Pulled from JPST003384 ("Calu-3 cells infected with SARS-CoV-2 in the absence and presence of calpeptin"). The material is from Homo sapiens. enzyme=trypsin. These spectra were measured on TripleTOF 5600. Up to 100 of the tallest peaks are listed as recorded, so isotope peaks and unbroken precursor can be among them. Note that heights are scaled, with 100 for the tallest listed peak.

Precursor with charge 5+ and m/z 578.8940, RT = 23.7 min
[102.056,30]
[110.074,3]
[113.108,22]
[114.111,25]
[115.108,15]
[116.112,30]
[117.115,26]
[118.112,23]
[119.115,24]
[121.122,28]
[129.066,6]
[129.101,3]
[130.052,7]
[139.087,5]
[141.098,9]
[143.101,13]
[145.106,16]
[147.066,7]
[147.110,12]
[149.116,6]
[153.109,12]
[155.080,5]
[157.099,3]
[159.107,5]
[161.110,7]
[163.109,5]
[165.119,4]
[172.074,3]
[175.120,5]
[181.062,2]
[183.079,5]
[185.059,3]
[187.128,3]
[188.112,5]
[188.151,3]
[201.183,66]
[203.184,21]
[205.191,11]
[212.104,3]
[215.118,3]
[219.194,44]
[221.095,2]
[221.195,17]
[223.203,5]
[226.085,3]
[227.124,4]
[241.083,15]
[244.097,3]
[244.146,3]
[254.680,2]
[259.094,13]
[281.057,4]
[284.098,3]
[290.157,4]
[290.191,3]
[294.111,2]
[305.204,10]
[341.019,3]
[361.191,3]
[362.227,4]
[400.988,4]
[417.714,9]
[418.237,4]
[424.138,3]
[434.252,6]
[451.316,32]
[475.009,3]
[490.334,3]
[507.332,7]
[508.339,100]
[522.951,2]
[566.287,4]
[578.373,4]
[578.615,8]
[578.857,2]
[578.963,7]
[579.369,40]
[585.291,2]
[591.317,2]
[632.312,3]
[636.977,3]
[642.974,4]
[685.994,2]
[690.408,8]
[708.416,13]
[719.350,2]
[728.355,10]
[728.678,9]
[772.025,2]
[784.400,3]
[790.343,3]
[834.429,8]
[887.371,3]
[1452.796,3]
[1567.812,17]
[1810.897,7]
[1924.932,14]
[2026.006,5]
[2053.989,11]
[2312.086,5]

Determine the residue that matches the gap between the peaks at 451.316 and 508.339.
The gap equals 57.023 and corresponds to glycine (G), which has a residue mass of 57.021.

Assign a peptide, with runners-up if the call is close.
(+304.21)-EREDGK(+304.21)EDEGGNEEEAGK(+304.21)
Confidence in the match: 99%

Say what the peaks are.
y2	508.339
y1	451.316
reporter	116.112
reporter	121.122
reporter	117.115
reporter	114.111
reporter	119.115
reporter	118.112
reporter	113.108
b8	1567.812
reporter	115.108
b12	1924.932
y4	708.416
b13	2053.989
b14^3+	728.355
b4^2+	417.714
b4	834.429
y4-H2O	690.408
b11	1810.897
b1	434.252
b15	2312.086
b9^3+	566.287
y3^2+	290.191
b7	1452.796
b8^2+	784.400
b10^3+	585.291